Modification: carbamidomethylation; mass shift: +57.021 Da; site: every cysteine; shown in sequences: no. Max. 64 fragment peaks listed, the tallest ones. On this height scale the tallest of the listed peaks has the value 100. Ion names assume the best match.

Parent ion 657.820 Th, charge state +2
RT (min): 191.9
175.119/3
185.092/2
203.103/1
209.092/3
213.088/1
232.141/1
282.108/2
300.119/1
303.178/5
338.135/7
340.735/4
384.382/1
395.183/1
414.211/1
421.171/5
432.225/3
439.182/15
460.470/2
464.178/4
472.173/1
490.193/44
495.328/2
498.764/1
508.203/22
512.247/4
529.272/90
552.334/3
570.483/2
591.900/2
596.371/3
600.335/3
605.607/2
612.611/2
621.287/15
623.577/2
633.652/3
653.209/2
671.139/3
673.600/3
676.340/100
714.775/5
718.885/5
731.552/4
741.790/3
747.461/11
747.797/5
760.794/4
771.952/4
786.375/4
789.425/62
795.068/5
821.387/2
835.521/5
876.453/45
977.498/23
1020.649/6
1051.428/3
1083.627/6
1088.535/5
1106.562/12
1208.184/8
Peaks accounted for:
y1 +R	175.119
y2 +G	232.141
y3 +A	303.178
y5 +PE	529.272
y6 +F	676.340
y7 +L	789.425
y8 +S	876.453
y9 +T	977.498
b2 +[Gln->pyro-Glu]-QP	209.092
b3 +E	338.135
b4 +T	439.182
y4-H2O	414.211
y5-NH3	512.247
y10-H2O	1088.535
b4-H2O	421.171
b5-H2O	508.203
b6-H2O	621.287
Matches:
1) [Gln->pyro-Glu]-QPETSLFPEAGR	99%
Calculated monoisotopic mass: 1313.6252 Da
Intensity explained: 68%
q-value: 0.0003
Order taken from the database: Q1-P2, P8-E9

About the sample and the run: The sample originates from Physcomitrium patens. Proteolysis was carried out with trypsin. Spectra were acquired on LTQ Orbitrap Velos.